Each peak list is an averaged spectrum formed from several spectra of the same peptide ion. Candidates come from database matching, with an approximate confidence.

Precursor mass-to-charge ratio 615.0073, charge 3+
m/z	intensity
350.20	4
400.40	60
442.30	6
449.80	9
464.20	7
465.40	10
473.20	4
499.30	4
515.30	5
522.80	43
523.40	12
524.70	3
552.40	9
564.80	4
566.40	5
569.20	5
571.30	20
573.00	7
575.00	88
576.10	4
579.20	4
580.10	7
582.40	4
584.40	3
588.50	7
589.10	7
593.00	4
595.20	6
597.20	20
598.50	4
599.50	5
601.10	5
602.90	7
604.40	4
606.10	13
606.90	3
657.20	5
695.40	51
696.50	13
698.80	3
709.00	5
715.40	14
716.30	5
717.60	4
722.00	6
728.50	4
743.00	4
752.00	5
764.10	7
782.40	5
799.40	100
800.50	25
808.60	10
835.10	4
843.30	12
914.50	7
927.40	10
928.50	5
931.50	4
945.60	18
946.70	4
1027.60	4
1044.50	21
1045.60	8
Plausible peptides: {"NLLQLISYVPENANVR": "99%"}
Chemical formula: C82H135N23O25
Explained intensity: 64%
Protein match: Twinfilin (twf1, O94399)
Organism: Schizosaccharomyces pombe
Ions assigned:
400.40	y7(2+)
449.80	y8(2+)
522.80	b9(2+)
571.30	b10(2+)
575.00	y10(2+)
582.40	b5
695.40	b6
696.50	b6 isotope
752.00	y13(2+)
799.40	y7
800.50	y7 isotope
808.60	y14(2+)
927.40	b8-18
928.50	b8-18 isotope
945.60	b8
946.70	b8 isotope
1044.50	b9
1045.60	b9 isotope

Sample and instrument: Material from Schizosaccharomyces pombe was analysed. The data were collected using CID fragmentation. Fragment m/z values are accurate only to about 0.5.